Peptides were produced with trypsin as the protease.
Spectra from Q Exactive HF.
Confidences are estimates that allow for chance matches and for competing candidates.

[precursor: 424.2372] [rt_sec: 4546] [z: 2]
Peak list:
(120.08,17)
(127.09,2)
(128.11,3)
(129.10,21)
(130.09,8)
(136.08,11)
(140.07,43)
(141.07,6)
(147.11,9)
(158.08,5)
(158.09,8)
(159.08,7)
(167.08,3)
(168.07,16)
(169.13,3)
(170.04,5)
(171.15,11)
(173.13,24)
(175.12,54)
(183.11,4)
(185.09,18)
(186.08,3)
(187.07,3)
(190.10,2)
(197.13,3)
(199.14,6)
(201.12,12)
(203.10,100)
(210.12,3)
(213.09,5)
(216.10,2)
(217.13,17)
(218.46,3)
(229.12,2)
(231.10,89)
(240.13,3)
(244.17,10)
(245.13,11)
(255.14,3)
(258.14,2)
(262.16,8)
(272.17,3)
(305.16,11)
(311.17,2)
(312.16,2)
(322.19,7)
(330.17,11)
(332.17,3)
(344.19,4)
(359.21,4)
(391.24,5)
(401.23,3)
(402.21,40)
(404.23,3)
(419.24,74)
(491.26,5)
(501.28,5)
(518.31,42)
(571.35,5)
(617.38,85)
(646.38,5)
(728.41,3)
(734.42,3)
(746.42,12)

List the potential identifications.
TEVVPFR (confident, 99%)

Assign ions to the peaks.
imm F (120.08), y1-NH3 (158.09), int(VP-CO) (169.13), int(VV-CO) (171.15), y1 (175.12), int(VP) (197.13), int(VV) (199.14), a2 (203.10), b2-H2O (213.09), int(PF-CO) (217.13), b2 (231.10), int(PF) (245.13), y2-NH3 (305.16), b3-H2O (312.16), y2 (322.19), b3 (330.17), y3-H2O (401.23), y3-NH3 (402.21), y3 (419.24), y4-NH3 (501.28), y4 (518.31), y5 (617.38), y6-H2O (728.41), y6 (746.42)

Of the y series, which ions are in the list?
y1, y2, y3, y4, y5 and y6.

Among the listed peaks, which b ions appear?
b2 and b3.